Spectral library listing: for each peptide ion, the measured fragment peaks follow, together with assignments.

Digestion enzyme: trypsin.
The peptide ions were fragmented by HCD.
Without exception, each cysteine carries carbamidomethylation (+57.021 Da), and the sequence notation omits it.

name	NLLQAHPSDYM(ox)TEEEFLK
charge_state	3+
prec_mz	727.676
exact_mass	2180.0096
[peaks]
141.102 <4>
147.113 <18> = y1
155.118 <18>
159.091 <3>
159.113 <8>
181.108 <8>
183.113 <20>
187.107 <13>
200.139 <100> = a2
209.103 <9>
215.103 <4>
217.136 <12>
226.120 <4>
228.134 <30> = b2
230.077 <15>
233.131 <3>
235.144 <61>
242.149 <8>
245.132 <4>
260.197 <9> = y2
261.128 <3>
261.156 <12>
263.138 <18>
319.151 <3>
337.161 <8> = int(QAH)
341.218 <15> = b3
343.162 <4>
378.165 <36>
388.147 <3>
407.267 <9> = y3
408.226 <10>
422.252 <11>
442.163 <3>
442.232 <3>
449.236 <4>
450.245 <19> = int(LQAH)
536.309 <4> = y4
567.264 <3>
568.247 <3>
571.286 <9>
597.264 <8>
610.215 <3> = int(PSDYM(ox))
641.298 <3>
661.350 <3>
665.353 <10> = y5
668.324 <4>
669.324 <11>
732.352 <3>
733.336 <3>
734.883 <3>
742.797 <3>
749.342 <4>
752.829 <9> = y12 2+
767.388 <4>
768.396 <12>
781.367 <4>
789.363 <3> = y13-CH4SO 2+
794.393 <9> = y6
797.407 <3>
799.399 <9>
812.357 <3> = y13-H2O 2+
821.361 <5> = y13 2+
835.406 <3>
849.386 <4>
880.396 <3>
889.415 <3>
891.945 <9>
895.436 <21> = y7
911.912 <4> = y15-H2O 2+
912.410 <12>
920.434 <4>
920.918 <3> = y15 2+
921.404 <9>
928.445 <3>
945.449 <13> = y16-CH4SO 2+
949.456 <21>
959.437 <3>
961.429 <4> = b16 2+
963.458 <8>
976.493 <8> = b9
977.441 <31> = y16 2+
982.446 <3>
1007.495 <3>
1042.502 <12>
1043.489 <4>
1076.518 <3>
1078.495 <3>
1096.472 <3>
1110.557 <8>
1139.547 <4> = b10
1141.544 <3> = y9-CH4SO
1153.408 <3>
1191.535 <9>
1192.536 <10>
1205.544 <4> = y9
1440.655 <23> = y12-CH4SO
1486.662 <4> = y12-H2O
1487.594 <3>
1504.653 <26> = y12
1506.672 <10>
Assignment confidence: high, 99%

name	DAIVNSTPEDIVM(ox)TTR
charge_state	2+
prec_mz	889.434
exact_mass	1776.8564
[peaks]
147.461 <3>
159.076 <4> = a2
177.397 <3>
187.072 <21> = b2
202.083 <5> = int(NS)
214.119 <5> = int(VN)
227.102 <4> = int(PE)
272.160 <8> = a3
278.644 <5>
283.141 <5>
286.138 <4> = int(STP)
290.162 <7>
300.156 <84> = b3
308.171 <37>
359.029 <7>
384.185 <6>
399.225 <11> = b4
422.260 <6>
492.296 <6>
589.701 <5>
591.370 <6>
621.578 <5>
623.321 <11> = y5
672.410 <6> = y6-CH4SO
673.414 <6>
736.403 <9> = y6
741.609 <6>
851.426 <8> = y7
1013.528 <73> = y9-CH4SO
1057.595 <8>
1077.527 <100> = y9
1114.576 <8> = y10-CH4SO
1168.631 <8>
1178.580 <19> = y10
1201.603 <19> = y11-CH4SO
1265.608 <20> = y11
1315.644 <30> = y12-CH4SO
1316.669 <15>
1356.770 <21>
1368.590 <10>
1379.648 <25> = y12
1380.645 <32> = y12 isotope
1415.743 <9>
1470.859 <8>
1819.719 <7>
Assignment confidence: high, 99%